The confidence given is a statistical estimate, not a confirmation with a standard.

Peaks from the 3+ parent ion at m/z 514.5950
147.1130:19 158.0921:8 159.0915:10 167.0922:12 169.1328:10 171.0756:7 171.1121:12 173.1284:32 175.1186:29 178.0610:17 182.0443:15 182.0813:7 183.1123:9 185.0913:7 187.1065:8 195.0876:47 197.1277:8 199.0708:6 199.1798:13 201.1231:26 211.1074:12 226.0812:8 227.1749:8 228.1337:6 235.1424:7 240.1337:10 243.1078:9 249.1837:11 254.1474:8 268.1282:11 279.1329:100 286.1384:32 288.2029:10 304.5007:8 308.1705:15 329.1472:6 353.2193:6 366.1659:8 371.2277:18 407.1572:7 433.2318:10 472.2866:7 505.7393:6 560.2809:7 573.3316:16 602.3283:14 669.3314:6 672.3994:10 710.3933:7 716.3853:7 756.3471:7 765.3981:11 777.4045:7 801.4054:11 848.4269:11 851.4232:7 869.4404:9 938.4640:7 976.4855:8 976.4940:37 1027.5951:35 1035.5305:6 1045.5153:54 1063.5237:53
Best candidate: GHLSRPEAQSLSPY, probability 99%
Precursor error: -0.2 ppm; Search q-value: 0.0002; Cleavage: one end was not made by the enzyme
Annotated peaks:
147.1130 19 none
158.0921 8 none
159.0915 10 none
167.0922 12 a2
169.1328 10 none
171.0756 7 none
171.1121 12 none
173.1284 32 none
175.1186 29 none
178.0610 17 none
182.0443 15 none
182.0813 7 y1
183.1123 9 none
185.0913 7 none
187.1065 8 none
195.0876 47 b2
197.1277 8 none
199.0708 6 none
199.1798 13 none
201.1231 26 none
211.1074 12 none
226.0812 8 none
227.1749 8 none
228.1337 6 none
235.1424 7 none
240.1337 10 none
243.1078 9 none
249.1837 11 none
254.1474 8 none
268.1282 11 none
279.1329 100 y2
286.1384 32 none
288.2029 10 none
304.5007 8 none
308.1705 15 b3
329.1472 6 internal EAQ
353.2193 6 none
366.1659 8 y3
371.2277 18 none
407.1572 7 none
433.2318 10 none
472.2866 7 none
505.7393 6 none
560.2809 7 none
573.3316 16 none
602.3283 14 none
669.3314 6 none
672.3994 10 none
710.3933 7 none
716.3853 7 none
756.3471 7 none
765.3981 11 none
777.4045 7 b7
801.4054 11 none
848.4269 11 b8
851.4232 7 none
869.4404 9 none
938.4640 7 none
976.4855 8 none
976.4940 37 b9
1027.5951 35 none
1035.5305 6 a10
1045.5153 54 b10-H2O
1063.5237 53 b10

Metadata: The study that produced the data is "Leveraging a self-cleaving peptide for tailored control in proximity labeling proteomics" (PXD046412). In terms of species, the sample is from Homo sapiens. Enzyme used for proteolysis: trypsin. Instrument for these spectra: Q Exactive HF. Note that fragments of known charge are reported as if singly charged.